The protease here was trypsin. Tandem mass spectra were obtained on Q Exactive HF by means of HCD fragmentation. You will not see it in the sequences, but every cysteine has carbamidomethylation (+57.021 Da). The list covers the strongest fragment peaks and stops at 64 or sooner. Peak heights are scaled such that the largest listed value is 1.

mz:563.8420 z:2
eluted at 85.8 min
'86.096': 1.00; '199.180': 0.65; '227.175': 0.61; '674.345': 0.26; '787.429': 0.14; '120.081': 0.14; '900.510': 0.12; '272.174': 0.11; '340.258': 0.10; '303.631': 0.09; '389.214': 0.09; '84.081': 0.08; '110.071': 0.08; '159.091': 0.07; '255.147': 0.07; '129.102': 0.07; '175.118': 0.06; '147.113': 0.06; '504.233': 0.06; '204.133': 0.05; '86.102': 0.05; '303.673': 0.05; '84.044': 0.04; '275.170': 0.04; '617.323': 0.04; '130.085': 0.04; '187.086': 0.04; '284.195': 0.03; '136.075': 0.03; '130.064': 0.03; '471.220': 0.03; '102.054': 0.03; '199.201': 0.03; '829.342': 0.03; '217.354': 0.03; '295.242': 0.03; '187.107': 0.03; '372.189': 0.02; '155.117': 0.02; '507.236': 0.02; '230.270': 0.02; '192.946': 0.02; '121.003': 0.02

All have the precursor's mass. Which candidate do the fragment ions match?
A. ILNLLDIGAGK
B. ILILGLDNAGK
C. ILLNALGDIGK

ILILGLDNAGK, labeled B. b and y ion matches: 5 for A, 11 for B and 6 for C.

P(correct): 98%
Identified fragments: 147.11 is y1 +K | 204.13 is y2 +G | 275.17 is y3 +A | 389.21 is y4 +N | 504.23 is y5 +D | 617.32 is y6 +L | 674.35 is y7 +G | 787.43 is y8 +L | 900.51 is y9 +I | 227.18 is b2 +IL | 340.26 is b3 +I | 129.10 is y1-H2O | 130.09 is y1-NH3 | 187.11 is y2-NH3 | 372.19 is y4-NH3 | 199.18 is a2 | 284.20 is internal ILG | 84.08 is Imm-K-NH3 | 86.10 is Imm-L/I